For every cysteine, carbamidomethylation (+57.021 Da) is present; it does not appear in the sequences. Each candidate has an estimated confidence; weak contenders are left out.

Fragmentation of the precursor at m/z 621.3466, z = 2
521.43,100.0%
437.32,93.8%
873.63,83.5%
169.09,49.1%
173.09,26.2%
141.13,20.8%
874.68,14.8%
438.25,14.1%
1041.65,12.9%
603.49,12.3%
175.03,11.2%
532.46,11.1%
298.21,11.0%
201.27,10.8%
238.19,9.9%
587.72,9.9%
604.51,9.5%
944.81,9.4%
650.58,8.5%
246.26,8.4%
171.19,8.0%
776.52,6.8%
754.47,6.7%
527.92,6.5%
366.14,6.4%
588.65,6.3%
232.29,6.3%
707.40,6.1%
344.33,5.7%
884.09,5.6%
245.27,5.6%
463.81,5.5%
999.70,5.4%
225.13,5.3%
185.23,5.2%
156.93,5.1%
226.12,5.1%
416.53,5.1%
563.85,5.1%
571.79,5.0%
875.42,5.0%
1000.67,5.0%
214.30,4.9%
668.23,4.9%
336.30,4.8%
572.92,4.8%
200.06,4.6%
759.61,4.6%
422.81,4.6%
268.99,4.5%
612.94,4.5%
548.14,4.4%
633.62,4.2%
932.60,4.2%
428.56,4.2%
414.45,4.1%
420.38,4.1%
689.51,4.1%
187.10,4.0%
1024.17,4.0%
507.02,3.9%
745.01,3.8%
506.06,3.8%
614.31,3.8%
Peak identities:
173.09	a(2)
175.03	y(1)
201.27	b(2)
214.30	y(2)-H2O
232.29	y(2)
298.21	b(3)
416.53	y(4)
437.32	y(9)++
521.43	y(11)++
689.51	y(7)
776.52	y(8)
873.63	y(9)
874.68	y(9) isotope
944.81	y(10)
1041.65	y(11)
Potential peptides:
* SLPAPSTTALAGR (near certain, 99%)
Modified residues: none; Matched intensity: 54%; Backbone bonds with an ion: 8 of 12; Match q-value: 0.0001; Protein match: Transporter substrate-binding domain-containing protein (KEC54_17800, A0AAX3WAR9); Residues: 173-185; Protein's organism: Methylorubrum extorquens; Precursor neutral mass: 1240.679 Da; Order taken from the database: S1-L2, T7-A9, L10-A11

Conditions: Sample organism: Methylorubrum extorquens PA1. Sample conditions: strain: PA1; material: bacterial cells. Proteins were cut into peptides with trypsin. MS2 spectra: HCD, acquired on Orbitrap Fusion. MS2 resolution: low (0.5 m/z tolerance).